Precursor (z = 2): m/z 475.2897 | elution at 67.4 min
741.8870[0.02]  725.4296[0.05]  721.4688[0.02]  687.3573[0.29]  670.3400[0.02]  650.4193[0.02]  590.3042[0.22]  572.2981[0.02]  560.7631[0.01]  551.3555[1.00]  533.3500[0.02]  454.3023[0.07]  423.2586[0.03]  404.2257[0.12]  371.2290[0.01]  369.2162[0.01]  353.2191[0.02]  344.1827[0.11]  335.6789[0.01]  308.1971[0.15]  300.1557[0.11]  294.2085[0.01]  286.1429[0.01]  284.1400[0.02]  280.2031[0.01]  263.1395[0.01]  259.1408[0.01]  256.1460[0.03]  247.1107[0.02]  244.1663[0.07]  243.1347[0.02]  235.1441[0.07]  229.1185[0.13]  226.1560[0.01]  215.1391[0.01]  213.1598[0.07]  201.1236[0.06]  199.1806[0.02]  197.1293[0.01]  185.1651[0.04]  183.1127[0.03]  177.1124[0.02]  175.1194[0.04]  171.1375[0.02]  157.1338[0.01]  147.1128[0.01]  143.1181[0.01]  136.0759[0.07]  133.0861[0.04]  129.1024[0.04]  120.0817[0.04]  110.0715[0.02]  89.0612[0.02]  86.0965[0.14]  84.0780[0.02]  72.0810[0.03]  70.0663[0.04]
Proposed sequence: IDAVPPLPK (99%)
Modified residues: none
Precursor mass error: +0.5 ppm
Matched intensity: 53%
Taxon: Mus musculus
Observed mass: 948.565 Da
Specificity: one end was not made by the enzyme
Order not shown by the fragments: I1-D2, P6-L7
Peak labels:
mz,ion
551.36,y5
308.20,PPL internal
86.10,imm L/I
229.12,b2
300.16,b3
454.30,y4
244.17,y2
201.12,a2
129.10,y1-H2O
70.07,imm P
72.08,imm V
650.42,y6
147.11,y1
197.13,VP internal
226.16,y2-H2O

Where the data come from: Species: Mus musculus. This study follows the proteome of the mouse mandible (dentary) through post-mortem time to see which cellular pathways persist or change after death. Dentaries from adult male mice kept at 21 °C after death were collected at 1, 3, 6, 24, 96, 168 and 720 h post-mortem, with three or four dentaries per time point, and compared by label-free spectral counting. Recorded for this sample: strain: CBB6F1; material: mandible (dentary); genotype: wild type; treatment: post-mortem at 21 °C; time: 24 h post-mortem. Protease: trypsin. Run on Q Exactive.